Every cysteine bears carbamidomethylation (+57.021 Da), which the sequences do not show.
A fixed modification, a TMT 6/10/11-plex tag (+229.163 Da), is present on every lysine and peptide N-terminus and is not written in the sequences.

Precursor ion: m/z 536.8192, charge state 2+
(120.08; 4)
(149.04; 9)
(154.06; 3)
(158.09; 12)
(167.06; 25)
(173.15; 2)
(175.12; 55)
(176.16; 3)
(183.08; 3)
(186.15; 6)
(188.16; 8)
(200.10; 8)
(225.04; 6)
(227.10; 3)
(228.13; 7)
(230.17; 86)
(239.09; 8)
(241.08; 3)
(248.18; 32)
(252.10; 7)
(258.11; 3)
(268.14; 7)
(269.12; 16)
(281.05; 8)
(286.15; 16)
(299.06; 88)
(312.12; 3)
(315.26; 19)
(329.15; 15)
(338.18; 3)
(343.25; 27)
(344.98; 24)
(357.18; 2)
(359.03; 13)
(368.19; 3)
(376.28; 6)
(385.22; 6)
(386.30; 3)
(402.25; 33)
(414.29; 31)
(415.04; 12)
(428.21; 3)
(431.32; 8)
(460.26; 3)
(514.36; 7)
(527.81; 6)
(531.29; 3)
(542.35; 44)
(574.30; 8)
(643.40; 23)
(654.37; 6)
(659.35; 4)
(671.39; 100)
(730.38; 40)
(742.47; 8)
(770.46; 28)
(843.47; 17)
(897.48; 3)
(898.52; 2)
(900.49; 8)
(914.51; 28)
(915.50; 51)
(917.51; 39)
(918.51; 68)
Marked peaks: y1 = 175.12, y3 = 402.25, y4 = 531.29, y5 = 659.35, y6 = 730.38, b1 = 343.25, b2 = 414.29, b3 = 542.35, b4 = 671.39, b5 = 770.46, b6 = 898.52, y1-NH3 = 158.09, y2-NH3 = 286.15, y3-NH3 = 385.22, b4-NH3 = 654.37, a1 = 315.26, a2 = 386.30, a3 = 514.36, a4 = 643.40, a5 = 742.47, prec-H2O^2 = 527.81, int(AQE) = 329.15, int(QEV) = 357.18, int(AQEV) = 428.21, intact tag = 230.17
Proposed peptide: IAQEVQR [near certain, 99%]
Modifications: only the fixed ones
Mass error: -0.1 ppm
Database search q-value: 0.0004
From protein: Negative elongation factor C/D (NELFCD, Q8IXH7)
Position in protein: 261-267
Neutral mass: 1071.624 Da

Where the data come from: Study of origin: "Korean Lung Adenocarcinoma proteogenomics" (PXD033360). The sample was taken from Homo sapiens. Sample details: material: lung tissue; clinical group: never-smoker lung adenocarcinoma without EGFR or ALK alteration; extract: tryptic peptides, high-pH reversed-phase fraction, global proteome; fraction: 9. The enzyme used for digestion was trypsin. Run on Q Exactive, fragmented with HCD.